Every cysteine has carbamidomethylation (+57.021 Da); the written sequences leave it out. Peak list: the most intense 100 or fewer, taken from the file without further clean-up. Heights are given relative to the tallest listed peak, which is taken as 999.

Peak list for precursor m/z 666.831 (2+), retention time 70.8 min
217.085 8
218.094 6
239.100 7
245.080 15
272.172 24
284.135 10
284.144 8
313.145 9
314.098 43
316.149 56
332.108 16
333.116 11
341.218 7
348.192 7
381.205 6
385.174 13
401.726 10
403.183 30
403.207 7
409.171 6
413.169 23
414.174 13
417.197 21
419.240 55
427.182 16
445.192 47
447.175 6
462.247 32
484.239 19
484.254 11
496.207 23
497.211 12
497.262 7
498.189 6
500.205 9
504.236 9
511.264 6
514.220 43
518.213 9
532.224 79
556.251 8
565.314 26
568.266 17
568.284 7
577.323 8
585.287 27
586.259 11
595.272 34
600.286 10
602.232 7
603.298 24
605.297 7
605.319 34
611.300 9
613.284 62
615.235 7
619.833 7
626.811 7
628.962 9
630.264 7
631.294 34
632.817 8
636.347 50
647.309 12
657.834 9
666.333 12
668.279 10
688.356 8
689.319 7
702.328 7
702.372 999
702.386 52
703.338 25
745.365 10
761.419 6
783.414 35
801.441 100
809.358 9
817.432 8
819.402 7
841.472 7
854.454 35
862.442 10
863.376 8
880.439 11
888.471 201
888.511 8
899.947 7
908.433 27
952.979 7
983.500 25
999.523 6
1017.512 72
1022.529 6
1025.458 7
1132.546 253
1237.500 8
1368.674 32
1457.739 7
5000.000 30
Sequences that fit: {"SLDESVPWFPR": 0.99}
Elemental formula: C62H89N15O18 | Share of listed intensity explained: 67% | Backbone bonds with an ion: 8 of 10 | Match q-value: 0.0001 | Order not shown by the fragments: S1-L2, P10-R11
Peaks accounted for:
y2 +PR 272.17
y3 +F 419.24
y4 +W 605.32
y5 +P 702.37
y6 +V 801.44
y7 +S 888.47
y8 +E 1017.51
y9 +D 1132.55
b3 +SLD 316.15
b4 +E 445.19
b5 +S 532.22
b6 +V 631.29
b4-H2O 427.18
b5-H2O 514.22
b6-H2O 613.28
a4 417.20
a6 603.30
prec-H2O++ 657.83
internal DES-H2O 314.10
internal DES 332.11

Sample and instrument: Species sampled: Adineta vaga. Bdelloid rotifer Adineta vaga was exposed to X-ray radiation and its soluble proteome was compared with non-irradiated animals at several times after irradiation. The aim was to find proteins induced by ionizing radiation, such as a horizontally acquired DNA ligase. Conditions of this sample: material: whole animal soluble protein extract. Peptides were produced with trypsin as the protease. Instrument | timsTOF Pro.